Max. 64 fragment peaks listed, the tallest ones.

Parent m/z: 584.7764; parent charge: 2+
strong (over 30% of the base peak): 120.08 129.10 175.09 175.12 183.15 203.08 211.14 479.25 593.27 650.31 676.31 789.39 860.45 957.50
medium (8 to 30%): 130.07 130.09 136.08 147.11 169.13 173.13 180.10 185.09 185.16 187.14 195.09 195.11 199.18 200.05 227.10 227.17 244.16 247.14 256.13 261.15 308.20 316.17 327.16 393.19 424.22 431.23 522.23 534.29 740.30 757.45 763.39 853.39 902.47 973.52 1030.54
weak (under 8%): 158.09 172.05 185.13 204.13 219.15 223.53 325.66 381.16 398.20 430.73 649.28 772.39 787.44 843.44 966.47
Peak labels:
y1 +R 175.12
y3 +MS 393.19
y4 +E 522.23
y5 +A 593.27
y6 +M[Oxidation] 740.30
y7 +L 853.39
y8 +L 966.47
b2 +MA 203.08
b3 +L 316.17
y1-NH3 158.09
y6-CH4SO 676.31
y7-CH4SO 789.39
y8-CH4SO 902.47
a2 175.09
Proposed peptide: MALLM[Oxidation]AEMSR
Est. probability: 0.99
Modified residues: oxidation on M5
Formula: C47H85N13O15S3
Cleavages seen: 7 of 9
From protein: Vinculin (Vcl, Q64727)
Position in protein: 926-935
Protein's organism: Mus musculus
Measured neutral mass: 1167.538 Da
Stretches of unproven order: M1-A2, M8-S9

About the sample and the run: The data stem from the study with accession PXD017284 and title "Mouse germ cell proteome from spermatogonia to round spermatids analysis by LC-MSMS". Species sampled: Mus musculus. Experimental condition: material: male germ cells; fraction: fraction 4. Enzymatic digestion was performed using trypsin. For these measurements the instrument was Q Exactive HF and fragmentation was done by HCD.